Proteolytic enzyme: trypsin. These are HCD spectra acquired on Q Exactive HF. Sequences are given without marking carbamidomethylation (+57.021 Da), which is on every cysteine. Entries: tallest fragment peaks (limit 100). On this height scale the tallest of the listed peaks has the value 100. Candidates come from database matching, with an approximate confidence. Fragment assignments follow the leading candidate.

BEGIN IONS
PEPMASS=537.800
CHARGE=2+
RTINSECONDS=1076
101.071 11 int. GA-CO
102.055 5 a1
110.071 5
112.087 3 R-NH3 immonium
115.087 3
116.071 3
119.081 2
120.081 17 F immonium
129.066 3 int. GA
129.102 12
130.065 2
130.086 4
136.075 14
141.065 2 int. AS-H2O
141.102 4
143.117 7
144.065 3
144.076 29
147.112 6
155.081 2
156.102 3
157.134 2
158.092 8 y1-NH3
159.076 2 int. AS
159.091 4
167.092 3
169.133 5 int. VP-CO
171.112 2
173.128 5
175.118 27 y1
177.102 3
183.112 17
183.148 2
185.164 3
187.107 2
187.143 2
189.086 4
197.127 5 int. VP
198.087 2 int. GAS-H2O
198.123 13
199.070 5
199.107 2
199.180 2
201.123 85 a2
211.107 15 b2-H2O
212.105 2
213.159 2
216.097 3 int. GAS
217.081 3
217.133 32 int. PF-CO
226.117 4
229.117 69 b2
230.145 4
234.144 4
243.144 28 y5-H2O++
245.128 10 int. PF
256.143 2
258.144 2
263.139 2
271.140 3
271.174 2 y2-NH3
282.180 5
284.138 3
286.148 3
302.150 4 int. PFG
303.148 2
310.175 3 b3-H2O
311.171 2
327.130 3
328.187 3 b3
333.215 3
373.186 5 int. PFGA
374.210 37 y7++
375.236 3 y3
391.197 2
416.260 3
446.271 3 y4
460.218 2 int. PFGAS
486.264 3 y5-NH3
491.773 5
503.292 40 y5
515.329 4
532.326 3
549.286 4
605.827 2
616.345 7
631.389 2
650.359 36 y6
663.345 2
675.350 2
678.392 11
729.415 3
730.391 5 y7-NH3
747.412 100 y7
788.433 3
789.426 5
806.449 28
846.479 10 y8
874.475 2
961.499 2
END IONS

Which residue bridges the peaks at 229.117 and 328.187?
The two peaks differ by 99.070; this matches valine (V), residue mass 99.068.

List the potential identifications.
EVVPFGASLR
Reliability: high
Competing matches: nothing close

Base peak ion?
Assignment for m/z 747.412: y7, i.e. the last 7 residues (PFGASLR), charge 1+.